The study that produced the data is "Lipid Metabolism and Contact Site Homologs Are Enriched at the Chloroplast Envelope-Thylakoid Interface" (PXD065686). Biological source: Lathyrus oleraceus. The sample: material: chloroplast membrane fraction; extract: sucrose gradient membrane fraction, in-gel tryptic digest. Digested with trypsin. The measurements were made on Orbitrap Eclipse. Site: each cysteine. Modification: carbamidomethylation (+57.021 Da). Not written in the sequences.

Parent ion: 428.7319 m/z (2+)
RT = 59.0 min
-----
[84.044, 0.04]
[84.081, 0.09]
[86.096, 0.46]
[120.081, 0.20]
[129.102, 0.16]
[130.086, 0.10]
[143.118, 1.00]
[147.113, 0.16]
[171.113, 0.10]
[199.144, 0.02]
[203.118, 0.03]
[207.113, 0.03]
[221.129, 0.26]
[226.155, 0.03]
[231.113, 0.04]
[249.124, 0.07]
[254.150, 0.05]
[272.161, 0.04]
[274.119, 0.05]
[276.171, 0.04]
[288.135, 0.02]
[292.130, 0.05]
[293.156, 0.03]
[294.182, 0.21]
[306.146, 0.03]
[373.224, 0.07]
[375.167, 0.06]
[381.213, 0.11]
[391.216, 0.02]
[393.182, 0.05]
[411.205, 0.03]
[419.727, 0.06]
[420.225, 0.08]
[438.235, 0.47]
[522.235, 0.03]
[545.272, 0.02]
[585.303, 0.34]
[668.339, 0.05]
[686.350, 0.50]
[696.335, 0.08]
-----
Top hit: GLTFGSFK
Match probability: 99%
PTMs: none; Molecular formula: C41H61N9O11; Calculated monoisotopic mass: 855.4491 Da; Mass error: +0.2 ppm; Species: Pisum sativum; Stretches of unproven order: G1-L2
Ions assigned: 143.118 is a2, 686.350 is y6, 438.235 is y4, 86.096 is immonium L/I, 585.303 is y5, 221.129 is int(TF-CO), 294.182 is y2, 120.081 is immonium F, 147.113 is y1, 129.102 is y1-H2O, 381.213 is y3, 130.086 is y1-NH3, 171.113 is b2, 84.081 is immonium K-NH3, 420.225 is y4-H2O, 249.124 is int(TF), 419.727 is prec-H2O++, 274.119 is int(FGS-H2O), 292.130 is int(FGS), 668.339 is y6-H2O, 254.150 is b3-H2O, 272.161 is b3, 276.171 is y2-H2O, 231.113 is int(TF-H2O), 306.146 is int(TFG), 293.156 is y5++, 391.216 is y7-H2O++, 288.135 is int(TFG-H2O), 545.272 is b6-H2O